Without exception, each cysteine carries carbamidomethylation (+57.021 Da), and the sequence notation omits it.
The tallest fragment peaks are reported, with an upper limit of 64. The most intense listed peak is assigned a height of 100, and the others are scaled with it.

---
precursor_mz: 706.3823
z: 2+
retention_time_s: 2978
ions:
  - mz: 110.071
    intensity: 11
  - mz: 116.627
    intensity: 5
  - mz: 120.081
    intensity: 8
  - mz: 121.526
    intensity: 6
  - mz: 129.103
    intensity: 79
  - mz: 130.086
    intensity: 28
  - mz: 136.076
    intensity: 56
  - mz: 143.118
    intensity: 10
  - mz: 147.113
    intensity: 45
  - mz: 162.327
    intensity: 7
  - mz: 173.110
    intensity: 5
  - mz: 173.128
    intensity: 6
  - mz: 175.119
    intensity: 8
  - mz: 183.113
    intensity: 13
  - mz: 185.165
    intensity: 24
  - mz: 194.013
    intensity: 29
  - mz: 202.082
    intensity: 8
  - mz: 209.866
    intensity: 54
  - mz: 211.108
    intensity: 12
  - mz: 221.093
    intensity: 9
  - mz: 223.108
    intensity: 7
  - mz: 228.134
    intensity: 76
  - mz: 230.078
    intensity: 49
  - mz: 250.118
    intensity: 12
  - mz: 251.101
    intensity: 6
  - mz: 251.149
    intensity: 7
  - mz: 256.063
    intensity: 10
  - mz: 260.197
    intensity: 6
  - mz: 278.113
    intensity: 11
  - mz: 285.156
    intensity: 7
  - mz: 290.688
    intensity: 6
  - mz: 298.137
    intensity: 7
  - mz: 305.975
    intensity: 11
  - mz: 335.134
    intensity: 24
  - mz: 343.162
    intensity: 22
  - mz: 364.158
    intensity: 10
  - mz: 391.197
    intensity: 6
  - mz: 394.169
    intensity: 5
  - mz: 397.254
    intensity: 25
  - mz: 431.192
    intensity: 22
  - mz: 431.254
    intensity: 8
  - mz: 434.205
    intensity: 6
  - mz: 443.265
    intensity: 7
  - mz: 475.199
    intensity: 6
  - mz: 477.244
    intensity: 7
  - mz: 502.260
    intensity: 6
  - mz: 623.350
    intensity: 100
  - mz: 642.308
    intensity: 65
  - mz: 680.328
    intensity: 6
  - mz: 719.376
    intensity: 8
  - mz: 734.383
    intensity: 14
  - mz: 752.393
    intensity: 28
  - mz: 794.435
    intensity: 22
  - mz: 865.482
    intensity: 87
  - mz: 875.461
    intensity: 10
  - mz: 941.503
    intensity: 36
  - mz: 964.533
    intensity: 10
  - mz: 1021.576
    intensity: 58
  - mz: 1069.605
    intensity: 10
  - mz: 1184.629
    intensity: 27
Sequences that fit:
* INYGVIEPEHIK [0.99]
Chemical formula: C65H102N16O19
Calculated monoisotopic mass: 1410.7507 Da
Explained intensity: 60%
Backbone bonds with an ion: 8 of 11
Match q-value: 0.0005
From protein: Transcriptional regulator, DeoR family (CD630_28500, Q183T9)
Location: 61-72
Organism: Clostridioides difficile
Precursor neutral mass: 1410.750 Da
Interpreted peaks: 147.113: y1+ +K, 260.197: y2+ +I, 397.254: y3+ +H, 623.350: y5+ +PE, 752.393: y6+ +E, 865.482: y7+ +I, 1021.576: y9+ +GV, 1184.629: y10+ +Y, 228.134: b2+ +IN, 391.197: b3+ +Y, 129.103: y1-H2O+, 130.086: y1-NH3+, 734.383: y6-H2O+, 211.108: b2-NH3+, 431.192: b4-NH3+, 221.093: YG internal, 250.118: NY-CO internal, 251.149: HI internal, 278.113: NY internal, 335.134: NYG internal, 364.158: PEH internal, 434.205: NYGV internal, 477.244: PEHI internal, 110.071: immonium H, 136.076: immonium Y

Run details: Derived from Clostridioides difficile 630. Conditions of this sample: strain: 630; material: spores; extract: total spore proteins, urea 8 M. Proteolytic enzyme: trypsin. Note that the data were acquired on Q Exactive HF with HCD fragmentation.